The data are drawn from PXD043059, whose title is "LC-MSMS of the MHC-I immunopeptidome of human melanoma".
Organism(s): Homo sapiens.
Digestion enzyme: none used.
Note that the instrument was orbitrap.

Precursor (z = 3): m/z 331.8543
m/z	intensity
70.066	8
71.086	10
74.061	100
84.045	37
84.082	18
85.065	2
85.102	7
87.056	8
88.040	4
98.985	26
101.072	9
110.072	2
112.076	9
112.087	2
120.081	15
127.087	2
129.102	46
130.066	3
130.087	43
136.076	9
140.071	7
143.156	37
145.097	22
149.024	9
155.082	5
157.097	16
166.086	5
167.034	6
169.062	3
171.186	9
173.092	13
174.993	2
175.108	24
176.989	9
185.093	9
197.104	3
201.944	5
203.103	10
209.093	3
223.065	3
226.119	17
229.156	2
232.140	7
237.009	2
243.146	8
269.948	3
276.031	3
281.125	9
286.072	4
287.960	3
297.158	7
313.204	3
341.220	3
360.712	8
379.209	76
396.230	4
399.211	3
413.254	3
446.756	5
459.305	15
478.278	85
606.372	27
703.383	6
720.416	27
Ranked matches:
  TTANKVGRF - 99%
Mods: none; Chemical formula: C43H72N14O13; Precursor error: +0.7 ppm; Explained intensity: 61%; Backbone bonds with an ion: 7 of 8; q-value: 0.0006; From protein: Serine/threonine-protein kinase WNK1 (WNK1, Q9H4A3); Protein positions: 1950-1958; Neutral mass: 992.541 Da; Stretches of unproven order: G7-R8
Annotation: y1 (166.086), y3 (379.209), y4 (478.278), y5 (606.372), y6 (720.416), y6^2 (360.712), y7^2 (396.230), y8^2 (446.756), b2 (203.103), y6-NH3 (703.383), b2-H2O (185.093), a1 (74.061), a2 (175.108), int(VG-CO) (129.102), int(TA-CO) (145.097), int(TA-H2O) (155.082), int(VG) (157.097), int(TA) (173.092), int(NK) (243.146), int(ANKV) (413.254), Imm-K-NH3 (84.082), Imm-N (87.056), Imm-R-NH3 (112.087), Imm-F (120.081)